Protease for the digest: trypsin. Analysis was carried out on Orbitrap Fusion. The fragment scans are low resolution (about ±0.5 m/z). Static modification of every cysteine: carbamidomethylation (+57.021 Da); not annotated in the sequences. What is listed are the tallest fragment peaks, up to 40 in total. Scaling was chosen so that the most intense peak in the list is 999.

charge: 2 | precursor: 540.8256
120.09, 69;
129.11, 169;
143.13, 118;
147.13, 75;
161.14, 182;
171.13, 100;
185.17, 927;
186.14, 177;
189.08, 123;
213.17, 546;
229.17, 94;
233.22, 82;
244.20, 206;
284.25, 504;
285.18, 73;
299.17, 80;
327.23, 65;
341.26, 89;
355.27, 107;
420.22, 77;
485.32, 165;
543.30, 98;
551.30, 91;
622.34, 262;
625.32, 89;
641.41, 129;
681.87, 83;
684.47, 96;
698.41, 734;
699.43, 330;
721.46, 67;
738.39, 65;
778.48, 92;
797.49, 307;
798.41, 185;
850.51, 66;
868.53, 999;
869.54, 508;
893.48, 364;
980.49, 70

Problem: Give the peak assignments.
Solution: 147.13 = y1 +K, 244.20 = y2 +P, 485.32 = y5 +PGS, 641.41 = y7 +VG, 698.41 = y8 +G, 797.49 = y9 +V, 868.53 = y10 +A, 213.17 = b2 +VI, 284.25 = b3 +A, 129.11 = y1-H2O, 850.51 = y10-H2O, 185.17 = a2, 355.27 = a4, 699.43 = y8 13C, 798.41 = y9 13C, 869.54 = y10 13C

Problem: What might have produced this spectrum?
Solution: VIAVGVGPGSPK 0.99

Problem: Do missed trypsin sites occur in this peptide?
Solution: There are none.

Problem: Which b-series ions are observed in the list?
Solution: b2 and b3.

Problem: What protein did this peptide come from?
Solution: Precorrin-6y C5,15-methyltransferase (Decarboxylating), CbiE subunit (Nmar_0005, A9A4Z6), residues 4 to 15.